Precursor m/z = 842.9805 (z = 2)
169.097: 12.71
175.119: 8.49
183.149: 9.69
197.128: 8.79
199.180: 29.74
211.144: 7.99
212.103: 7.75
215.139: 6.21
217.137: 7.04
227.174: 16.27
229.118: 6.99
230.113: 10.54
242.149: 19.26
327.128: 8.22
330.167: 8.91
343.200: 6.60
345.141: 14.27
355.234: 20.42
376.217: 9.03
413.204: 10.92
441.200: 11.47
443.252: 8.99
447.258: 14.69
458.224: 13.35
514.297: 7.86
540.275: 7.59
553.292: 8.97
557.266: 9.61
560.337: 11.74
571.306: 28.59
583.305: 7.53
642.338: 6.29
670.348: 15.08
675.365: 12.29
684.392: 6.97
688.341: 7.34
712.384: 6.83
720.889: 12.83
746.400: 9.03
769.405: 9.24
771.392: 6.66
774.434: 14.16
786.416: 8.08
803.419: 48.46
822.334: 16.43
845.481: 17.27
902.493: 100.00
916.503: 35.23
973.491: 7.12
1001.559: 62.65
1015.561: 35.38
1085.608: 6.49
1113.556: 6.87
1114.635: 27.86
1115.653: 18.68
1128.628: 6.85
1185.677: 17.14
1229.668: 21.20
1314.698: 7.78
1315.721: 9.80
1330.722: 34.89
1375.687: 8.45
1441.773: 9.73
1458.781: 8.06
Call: ILQTDIVGAVDIASAAK
Match confidence: highly likely
Mods: none | Calculated monoisotopic mass: 1683.9407 Da | Explained intensity: 56% | Order not fixed by the main ion series: S14-K17
Matched peaks: y10 at 902.493, y11 at 1001.559, y14 at 1330.722, a2 at 199.180, b5 at 571.306, y12 at 1114.635, y13 at 1229.668, b3 at 355.234, internal-LQ at 242.149, y9 at 845.481, b2 at 227.174, y5 at 447.258, internal-QTD at 345.141, y8 at 774.434, internal-LQTD at 458.224, y15-H2O++ at 720.889, y7 at 675.365, y6 at 560.337, internal-QT at 230.113, y4 at 376.217, b5-H2O at 553.292, internal-TDI at 330.167, internal-QTD-H2O at 327.128, y15 at 1458.781, internal-QT-H2O at 212.103, internal-DI at 229.118, b6 at 684.392

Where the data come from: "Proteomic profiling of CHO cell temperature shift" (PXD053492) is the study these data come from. Species: Cricetulus griseus. Sample conditions: strain: CHO-K1 (monoclonal antibody producing); material: cells; medium: SFM-II; treatment: 37 °C (no shift). Peptides were produced with trypsin as the protease. MS2 spectra: HCD, acquired on Orbitrap Eclipse.